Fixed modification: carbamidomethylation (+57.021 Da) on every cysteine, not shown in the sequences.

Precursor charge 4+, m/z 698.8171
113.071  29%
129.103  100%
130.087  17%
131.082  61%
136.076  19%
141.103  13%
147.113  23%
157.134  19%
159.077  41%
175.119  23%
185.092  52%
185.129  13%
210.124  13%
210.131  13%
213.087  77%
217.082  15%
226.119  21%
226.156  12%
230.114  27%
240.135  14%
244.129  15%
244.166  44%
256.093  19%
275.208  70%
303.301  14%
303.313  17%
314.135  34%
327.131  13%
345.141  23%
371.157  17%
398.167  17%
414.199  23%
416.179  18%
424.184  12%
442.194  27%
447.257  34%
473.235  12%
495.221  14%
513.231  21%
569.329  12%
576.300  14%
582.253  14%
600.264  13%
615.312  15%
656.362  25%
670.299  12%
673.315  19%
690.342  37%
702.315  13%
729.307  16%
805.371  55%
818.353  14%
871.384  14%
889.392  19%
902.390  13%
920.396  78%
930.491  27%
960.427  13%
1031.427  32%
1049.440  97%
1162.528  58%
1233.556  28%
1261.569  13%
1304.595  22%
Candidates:
* GTPDTGAASEEKGDTAAALEDDNEGDKK, probability 0.99
Modifications: none | Precursor mass error: +4.5 ppm | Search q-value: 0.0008 | Source protein: Eukaryotic translation initiation factor 5B (Eif5b, Q05D44) | Location: 286-313 | Taxon: Mus musculus | Precursor neutral mass: 2791.239 Da | Residues the ladder does not order: G1-T2, P3-D4, T5-A7, A8-A16, G25-D26
Peak labels: 129.103 (y1-H2O) | 130.087 (y1-NH3) | 131.082 (a2) | 147.113 (y1) | 157.134 (internal-AL-CO) | 159.077 (b2) | 185.092 (internal-PD-CO) | 185.129 (internal-AL) | 213.087 (internal-PD) | 217.082 (internal-DT) | 230.114 (internal-TGA) | 244.129 (internal-DK) | 275.208 (y2) | 314.135 (internal-TPD) | 345.141 (internal-DTGA) | 371.157 (b4) | 442.194 (internal-PDTGA) | 447.257 (y4) | 513.231 (internal-PDTGAA) | 576.300 (y5) | 582.253 (b7-H2O) | 600.264 (b7) | 673.315 (y6-NH3) | 690.342 (y6) | 805.371 (y7) | 902.390 (y8-H2O) | 920.396 (y8) | 1031.427 (y9-H2O) | 1049.440 (y9) | 1162.528 (y10) | 1233.556 (y11) | 1304.595 (y12)

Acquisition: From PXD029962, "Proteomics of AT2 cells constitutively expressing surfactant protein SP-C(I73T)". The sample was sourced from Mus musculus. Sample conditions: strain: C57BL/6J; material: isolated lung alveolar type 2 cells; genotype: Sftpc I73T knock-in with Emc3 deletion in AT2 cells (I73T/CreERT;Emc3 flox/flox). Protease used: trypsin. Peptides were fragmented with HCD and the spectra were recorded on Q Exactive HF.